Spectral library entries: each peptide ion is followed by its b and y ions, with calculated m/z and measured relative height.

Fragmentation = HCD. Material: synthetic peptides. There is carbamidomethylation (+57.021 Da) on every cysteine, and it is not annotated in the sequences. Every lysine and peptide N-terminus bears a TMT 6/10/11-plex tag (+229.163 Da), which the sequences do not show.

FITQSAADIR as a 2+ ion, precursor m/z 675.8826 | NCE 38
175.119 19 y1
288.203 100 y2
377.239 17 b1
490.323 8 b2
591.370 4 b3
719.429 3 b4
806.461 3 b5
861.442 3 y8
877.498 2 b6
948.535 2 b7
974.527 3 y9
1063.562 11 b8

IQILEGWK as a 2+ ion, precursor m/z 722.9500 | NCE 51
343.254 76 b1
376.276 24 y1
471.313 100 b2
562.355 6 y2
584.397 18 b3
619.377 12 y3
697.481 6 b4
748.419 4 y4
826.524 3 b5
861.503 2 y5
883.545 1 b6

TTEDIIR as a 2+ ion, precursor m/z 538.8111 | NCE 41
175.119 53 y1
288.203 5 y2
331.218 6 b1
401.287 40 y3
432.266 4 b2
516.314 9 y4
561.308 9 b3
645.357 3 y5
676.335 100 b4
746.404 7 y6
789.419 20 b5

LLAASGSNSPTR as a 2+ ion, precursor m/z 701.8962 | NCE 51
175.119 64 y1
276.167 4 y2
343.254 100 b1
373.219 18 y3
456.338 70 b2
460.251 11 y4
527.375 62 b3
574.294 3 y5
598.413 32 b4
661.326 2 y6
685.445 13 b5
718.348 4 y7
742.466 10 b6
805.380 3 y8
829.498 6 b7
876.417 3 y9
943.541 2 b8
947.454 4 y10
1060.538 4 y11

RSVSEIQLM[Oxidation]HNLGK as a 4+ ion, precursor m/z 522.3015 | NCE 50
193.639 5 b1(2+)
237.155 5 b2(2+)
286.690 2 b3(2+)
330.206 8 b4(2+)
376.276 30 y1
386.271 5 b1
394.727 100 b5(2+)
433.297 49 y2
451.269 31 b6(2+)
515.298 76 b7(2+)
546.381 23 y3
571.840 8 b8(2+)
659.404 6 b4
660.424 12 y4
788.446 46 b5
797.483 2 y5
901.530 20 b6
1029.589 16 b7
1142.673 2 b8

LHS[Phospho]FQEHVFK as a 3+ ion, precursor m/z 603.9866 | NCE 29
343.254 7 b1
376.276 23 y1
380.239 29 y4(2+)
444.761 5 y5(2+)
461.723 2 b5(2+)
480.313 4 b2
508.790 4 y6(2+)
523.344 100 y2
526.244 2 b6(2+)
582.324 9 y7(2+)
594.774 7 b7(2+)
622.413 46 y3
644.308 3 b8(2+)
759.471 13 y4
888.514 5 y5
922.439 2 b5
1051.481 3 b6

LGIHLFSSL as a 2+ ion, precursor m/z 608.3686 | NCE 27
110.071 5 immonium H
219.134 11 y2
306.166 7 y3
325.713 65 b4(2+)
382.255 100 b5(2+)
453.234 16 y4
455.789 83 b6(2+)
499.305 75 b7(2+)
513.360 15 b3
542.821 23 b8(2+)
566.318 8 y5
650.419 34 b4
703.377 6 y6
763.503 29 b5
873.483 4 y8
910.571 8 b6

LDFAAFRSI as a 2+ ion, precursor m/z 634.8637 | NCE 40
132.102 10 y1
219.134 19 y2
343.254 28 b1
375.235 7 y3
458.281 100 b2
522.303 7 y4
525.800 22 b7(2+)
569.316 7 b8(2+)
593.341 12 y5
605.350 44 b3
664.378 10 y6
676.387 74 b4
747.424 73 b5
811.446 65 y7
894.492 14 b6
926.473 19 y8

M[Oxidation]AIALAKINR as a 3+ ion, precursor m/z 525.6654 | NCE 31
175.119 100 y1
289.162 8 y2
377.206 15 b1
380.256 5 y4(2+)
402.246 7 y3
415.774 10 y5(2+)
448.243 10 b2
472.316 14 y6(2+)
507.835 21 y7(2+)
561.327 12 b3
564.377 25 y8(2+)
587.375 53 b7(2+)
599.895 94 y9(2+)
632.364 27 b4
643.917 28 b8(2+)
700.939 62 b9(2+)
745.448 7 b5
759.504 6 y4
943.625 4 y6
1014.662 8 y7
1198.783 5 y9

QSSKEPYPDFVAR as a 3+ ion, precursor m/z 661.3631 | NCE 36
120.081 9 immonium F
175.119 36 y1
246.156 4 y2
345.224 2 y3
352.690 1 y6(2+)
358.229 15 b1
445.279 12 b4(2+)
492.293 72 y4
509.800 51 b5(2+)
532.293 3 b3
558.327 10 b6(2+)
607.320 3 y5
639.858 44 b7(2+)
704.373 24 y6
725.898 3 y10(2+)
745.898 100 b9(2+)
769.414 7 y11(2+)
812.930 20 y12(2+)
819.432 26 b10(2+)
867.436 3 y7
868.967 13 b11(2+)
904.485 18 b12(2+)
964.489 43 y8
1018.593 5 b5
1093.531 7 y9
1278.709 2 b7

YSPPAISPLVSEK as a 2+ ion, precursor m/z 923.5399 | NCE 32
376.276 40 y1
393.234 62 b1
451.281 2 y6(2+)
480.266 100 b2
505.318 13 y2
577.318 5 b3
592.350 39 y3
635.384 5 y10(2+)
674.371 2 b4
683.911 86 y11(2+)
691.419 13 y4
727.427 5 y12(2+)
745.408 21 b5
804.503 3 y5
858.492 30 b6
901.556 58 y6
945.524 24 b7
988.588 56 y7
1101.672 12 y8
1155.661 7 b9
1172.709 5 y9
1254.729 10 b10
1269.762 27 y10
1341.762 2 b11
1366.814 61 y11
1453.846 22 y12
1470.804 5 b12

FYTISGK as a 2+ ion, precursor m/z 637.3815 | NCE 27
376.276 17 y1
377.239 100 b1
433.297 27 y2
520.329 95 y3
540.302 56 b2
633.413 49 y4
641.350 60 b3
734.461 64 y5
754.434 42 b4
841.466 17 b5
897.524 77 y6